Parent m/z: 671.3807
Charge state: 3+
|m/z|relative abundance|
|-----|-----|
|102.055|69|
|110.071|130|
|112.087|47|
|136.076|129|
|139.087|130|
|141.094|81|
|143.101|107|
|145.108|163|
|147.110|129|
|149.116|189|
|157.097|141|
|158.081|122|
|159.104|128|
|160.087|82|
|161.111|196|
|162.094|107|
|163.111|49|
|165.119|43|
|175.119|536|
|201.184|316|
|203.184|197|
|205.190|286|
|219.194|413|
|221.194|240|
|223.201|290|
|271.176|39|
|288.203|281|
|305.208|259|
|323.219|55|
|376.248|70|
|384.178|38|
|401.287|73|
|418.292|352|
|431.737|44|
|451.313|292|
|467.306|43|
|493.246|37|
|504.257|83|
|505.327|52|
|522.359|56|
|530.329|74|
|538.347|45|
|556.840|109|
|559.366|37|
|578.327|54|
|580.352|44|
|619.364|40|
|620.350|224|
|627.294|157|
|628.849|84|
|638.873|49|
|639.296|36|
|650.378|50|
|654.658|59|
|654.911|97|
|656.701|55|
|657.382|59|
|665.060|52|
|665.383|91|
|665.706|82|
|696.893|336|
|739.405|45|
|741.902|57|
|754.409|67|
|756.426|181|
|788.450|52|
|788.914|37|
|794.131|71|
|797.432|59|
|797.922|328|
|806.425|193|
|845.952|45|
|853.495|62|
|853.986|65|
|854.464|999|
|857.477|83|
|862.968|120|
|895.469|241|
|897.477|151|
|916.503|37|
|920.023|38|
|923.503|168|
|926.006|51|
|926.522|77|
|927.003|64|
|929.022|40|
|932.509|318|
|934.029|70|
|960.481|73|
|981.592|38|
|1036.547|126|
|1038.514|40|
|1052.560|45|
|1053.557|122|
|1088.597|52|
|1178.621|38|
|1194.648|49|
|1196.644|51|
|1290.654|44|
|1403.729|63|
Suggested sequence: (itraq8)-ISDK(itraq8)CTPEELIR [0.99]
PTMs: an iTRAQ 8-plex tag on the N-terminus and an iTRAQ 8-plex tag on K4
Molecular formula: C73[13C]14H150N22[15N]2O27S
Precursor mass error: -1.5 ppm
Share of listed intensity explained: 37%
Protein: Phospho-2-dehydro-3-deoxyheptonate aldolase (AroA, B7FRJ9)
Location: 337-348
Organism: Phaeodactylum tricornutum
Fragment matches:
102.055: immonium E
112.087: immonium R-17
175.119: y1
271.176: y2-17
288.203: y2
401.287: y3
418.292: b1
505.327: b2
530.329: y4
578.327: b5^2
620.350: b3
628.849: b6^2
665.383: p-18^3
665.706: p-17^3
696.893: y9^2
739.405: y6-17
741.902: b8^2
754.409: y10^2
756.426: y6
788.914: y11-18^2
797.432: b9-18^2
797.922: y11^2
806.425: b9^2
854.464: b10-17^2
857.477: y7
862.968: b10^2
960.481: y8

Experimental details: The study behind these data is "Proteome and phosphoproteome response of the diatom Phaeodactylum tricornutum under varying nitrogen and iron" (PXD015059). Derived from Phaeodactylum tricornutum. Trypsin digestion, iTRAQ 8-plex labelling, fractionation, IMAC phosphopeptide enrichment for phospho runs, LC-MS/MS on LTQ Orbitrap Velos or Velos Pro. Experimental condition: material: cells. The digestion used trypsin. The data come from LTQ Orbitrap Velos.